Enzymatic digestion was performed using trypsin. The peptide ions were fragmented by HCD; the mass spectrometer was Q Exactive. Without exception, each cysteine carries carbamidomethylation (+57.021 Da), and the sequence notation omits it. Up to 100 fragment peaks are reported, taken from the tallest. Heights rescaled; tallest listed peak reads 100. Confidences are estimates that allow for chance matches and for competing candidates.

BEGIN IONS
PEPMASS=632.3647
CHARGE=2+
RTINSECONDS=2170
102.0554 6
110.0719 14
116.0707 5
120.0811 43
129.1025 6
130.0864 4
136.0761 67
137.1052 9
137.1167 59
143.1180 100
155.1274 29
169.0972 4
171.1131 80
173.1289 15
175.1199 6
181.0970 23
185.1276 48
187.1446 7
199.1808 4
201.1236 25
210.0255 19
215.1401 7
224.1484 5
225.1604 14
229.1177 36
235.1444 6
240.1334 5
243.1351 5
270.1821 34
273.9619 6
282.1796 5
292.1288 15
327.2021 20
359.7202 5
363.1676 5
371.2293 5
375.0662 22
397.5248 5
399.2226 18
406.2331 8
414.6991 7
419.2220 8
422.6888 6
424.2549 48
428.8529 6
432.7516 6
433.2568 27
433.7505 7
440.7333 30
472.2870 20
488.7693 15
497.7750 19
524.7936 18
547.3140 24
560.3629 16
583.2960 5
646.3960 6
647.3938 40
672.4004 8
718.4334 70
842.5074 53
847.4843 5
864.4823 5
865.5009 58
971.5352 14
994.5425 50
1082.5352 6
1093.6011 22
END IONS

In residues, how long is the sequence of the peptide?
It contains 12 residues.

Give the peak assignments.
185.1276 [y1], 327.2021 [y3], 424.2549 [y4], 560.3629 [y5], 647.3938 [y6], 718.4334 [y7], 359.7202 [y7 2+], 865.5009 [y8], 433.2568 [y8 2+], 994.5425 [y9], 497.7750 [y9 2+], 1093.6011 [y10], 547.3140 [y10 2+], 171.1131 [b2], 270.1821 [b3], 399.2226 [b4], 847.4843 [y8-H2O], 488.7693 [y9-H2O 2+], 143.1180 [a2], 371.2293 [a4], 169.0972 [int. PA], 201.1236 [int. VE-CO], 224.1484 [int. SK(+8)], 229.1177 [int. VE], 240.1334 [int. PAA], 102.0554 [imm. E], 120.0811 [imm. F]

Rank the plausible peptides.
GIVEFASK(+8)PAAR(+10)
Reliability: very strong, 99%

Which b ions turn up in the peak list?
b2, b3 and b4.

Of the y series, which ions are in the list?
y1, y3, y4, y5, y6, y7, y8, y9 and y10.

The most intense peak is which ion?
m/z 143.1180: a2, the first 2 residues (GI), charge 1+, minus CO.